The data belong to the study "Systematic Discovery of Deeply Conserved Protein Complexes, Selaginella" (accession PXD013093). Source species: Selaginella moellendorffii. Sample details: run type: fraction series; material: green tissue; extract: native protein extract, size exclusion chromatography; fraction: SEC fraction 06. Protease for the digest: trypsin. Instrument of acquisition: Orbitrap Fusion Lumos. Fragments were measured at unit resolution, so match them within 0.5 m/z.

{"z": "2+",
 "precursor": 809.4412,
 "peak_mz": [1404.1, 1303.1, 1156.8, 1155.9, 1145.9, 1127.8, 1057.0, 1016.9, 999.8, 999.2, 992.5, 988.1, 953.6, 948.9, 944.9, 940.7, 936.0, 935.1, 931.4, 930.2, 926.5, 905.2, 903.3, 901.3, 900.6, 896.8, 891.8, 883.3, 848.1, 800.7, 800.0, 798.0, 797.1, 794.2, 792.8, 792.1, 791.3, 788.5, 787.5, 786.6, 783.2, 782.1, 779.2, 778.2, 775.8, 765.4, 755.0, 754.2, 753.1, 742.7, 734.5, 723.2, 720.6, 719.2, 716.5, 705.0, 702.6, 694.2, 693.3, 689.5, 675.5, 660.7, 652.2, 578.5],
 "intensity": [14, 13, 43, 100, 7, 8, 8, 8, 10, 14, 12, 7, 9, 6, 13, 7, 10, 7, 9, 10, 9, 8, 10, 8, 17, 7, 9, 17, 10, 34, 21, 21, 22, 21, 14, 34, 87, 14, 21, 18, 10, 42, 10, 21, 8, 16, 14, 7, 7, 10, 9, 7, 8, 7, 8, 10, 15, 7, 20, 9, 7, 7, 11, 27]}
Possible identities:
#1 LTTFPDEVLENVLK (confident)
Modified residues: none
Formula: C74H120N16O24
Error: +1.1 ppm
Share of listed intensity explained: 28%
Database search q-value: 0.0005
Order not fixed by the main ion series: P5-D6, E7-L9, N11-K14
Ion assignments:
y11++	652.2
b6	675.5
y12++	702.6
y13++	753.1
b7-H2O	786.6
precursor-H2O++	800.7
b9	1016.9
b10-H2O	1127.8
b10	1145.9
y10	1155.9
y10 iso1	1156.8
y11	1303.1
y12	1404.1